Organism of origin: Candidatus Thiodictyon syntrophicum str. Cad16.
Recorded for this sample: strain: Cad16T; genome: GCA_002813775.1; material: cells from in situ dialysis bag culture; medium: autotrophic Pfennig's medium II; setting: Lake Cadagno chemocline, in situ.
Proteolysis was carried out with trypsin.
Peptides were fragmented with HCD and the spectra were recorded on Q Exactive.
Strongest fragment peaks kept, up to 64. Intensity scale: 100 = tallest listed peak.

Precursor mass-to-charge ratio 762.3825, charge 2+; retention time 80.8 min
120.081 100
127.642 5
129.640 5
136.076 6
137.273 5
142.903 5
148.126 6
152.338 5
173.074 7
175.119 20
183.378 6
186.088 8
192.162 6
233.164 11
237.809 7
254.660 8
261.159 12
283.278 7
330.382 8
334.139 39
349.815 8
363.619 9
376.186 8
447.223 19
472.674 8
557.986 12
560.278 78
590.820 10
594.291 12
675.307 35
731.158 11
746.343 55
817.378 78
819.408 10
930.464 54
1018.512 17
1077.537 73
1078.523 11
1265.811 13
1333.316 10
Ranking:
- ADFLFLAADGEQAR, probability 0.99
PTMs: none | Elemental formula: C68H102N18O22 | Precursor error: +5.8 ppm | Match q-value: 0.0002 | Organism: Candidatus Thiodictyon | Measured neutral mass: 1522.750 Da | Order not fixed by the main ion series: A1-F3, G10-A13
Explained peaks:
120.08 → immonium F
175.12 → y1
233.16 → int(FL-28)
261.16 → int(FL)
334.14 → b3
376.19 → int(DFL)
447.22 → b4
560.28 → y5
594.29 → b5
675.31 → y6
746.34 → y7
817.38 → y8
930.46 → y9
1077.54 → y10